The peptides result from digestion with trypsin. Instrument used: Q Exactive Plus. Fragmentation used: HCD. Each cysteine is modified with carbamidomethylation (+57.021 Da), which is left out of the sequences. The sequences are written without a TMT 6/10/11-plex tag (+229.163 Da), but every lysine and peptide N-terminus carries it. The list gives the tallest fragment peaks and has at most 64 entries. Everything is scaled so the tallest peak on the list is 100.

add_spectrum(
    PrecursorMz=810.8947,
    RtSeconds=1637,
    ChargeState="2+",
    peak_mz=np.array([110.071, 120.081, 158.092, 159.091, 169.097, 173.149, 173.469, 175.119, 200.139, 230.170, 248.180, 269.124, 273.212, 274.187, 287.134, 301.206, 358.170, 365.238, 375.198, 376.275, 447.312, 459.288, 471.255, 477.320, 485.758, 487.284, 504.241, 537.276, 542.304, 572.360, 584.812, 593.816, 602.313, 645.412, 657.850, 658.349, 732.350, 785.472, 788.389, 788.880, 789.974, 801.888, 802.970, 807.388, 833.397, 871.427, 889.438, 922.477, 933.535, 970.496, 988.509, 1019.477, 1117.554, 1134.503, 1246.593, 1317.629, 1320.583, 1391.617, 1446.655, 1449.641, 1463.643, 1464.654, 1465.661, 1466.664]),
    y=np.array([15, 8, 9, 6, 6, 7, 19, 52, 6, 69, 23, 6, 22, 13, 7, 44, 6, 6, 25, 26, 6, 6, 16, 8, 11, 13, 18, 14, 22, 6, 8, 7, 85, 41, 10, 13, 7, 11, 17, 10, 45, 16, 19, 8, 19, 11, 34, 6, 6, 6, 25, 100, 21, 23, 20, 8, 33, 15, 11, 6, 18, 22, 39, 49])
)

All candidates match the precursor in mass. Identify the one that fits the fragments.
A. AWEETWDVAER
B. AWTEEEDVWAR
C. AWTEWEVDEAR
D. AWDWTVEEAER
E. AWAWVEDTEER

D - AWDWTVEEAER. A count of matched b and y ions gives 9 for A, 6 for B, 8 for C, 17 for D and 7 for E.

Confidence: 99%
Annotation: 1019.477: y8; 602.313: b3; 230.170: tag ion; 175.119: y1; 301.206: b1; 889.438: b5; 1320.583: y10; 988.509: b6; 375.198: y3; 1134.503: y9; 273.212: a1; 1117.554: b7; 1246.593: b8; 833.397: y7; 504.241: y4; 788.389: b4; 801.888: p-H2O^2; 487.284: b2; 871.427: b5-H2O; 158.092: y1-NH3; 1317.629: b9; 287.134: y2-NH3; 732.350: y6; 459.288: a2; 970.496: b6-H2O; 358.170: y3-NH3; 159.091: imm. W